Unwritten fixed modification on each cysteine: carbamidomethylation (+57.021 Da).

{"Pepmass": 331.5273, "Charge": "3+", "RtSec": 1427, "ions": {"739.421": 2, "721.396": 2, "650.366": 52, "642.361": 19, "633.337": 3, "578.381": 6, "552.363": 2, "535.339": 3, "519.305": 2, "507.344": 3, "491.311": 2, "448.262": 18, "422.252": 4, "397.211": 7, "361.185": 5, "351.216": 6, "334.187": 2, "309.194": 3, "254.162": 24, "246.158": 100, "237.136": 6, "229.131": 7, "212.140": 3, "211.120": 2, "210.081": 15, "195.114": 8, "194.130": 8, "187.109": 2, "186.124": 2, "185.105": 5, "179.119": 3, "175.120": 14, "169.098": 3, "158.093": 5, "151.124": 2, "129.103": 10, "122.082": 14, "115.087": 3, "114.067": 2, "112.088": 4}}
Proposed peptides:
- PPRPALDAR | very high
Formula: C43H73N15O12 | Theoretical neutral mass: 991.5563 Da | From protein: Cadherin-5 (CDH5, P33151) | Protein's organism: Homo sapiens | Measured neutral mass: 991.560 Da | Order taken from the database: P4-A5
Peak labels:
* 112.088 = immonium R-17
* 158.093 = y1-17
* 169.098 = int PA
* 175.120 = y1
* 195.114 = b2
* 229.131 = y2-17
* 246.158 = y2
* 254.162 = int PR
* 334.187 = b3-17
* 351.216 = b3
* 361.185 = y3
* 397.211 = int PALD
* 422.252 = int PRPA
* 491.311 = a5
* 519.305 = b5
* 535.339 = int PRPAL
* 642.361 = y6
* 650.366 = int PRPALD

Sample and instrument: Material from Homo sapiens was analysed. Enzyme used for proteolysis: trypsin. Dissociation method: HCD.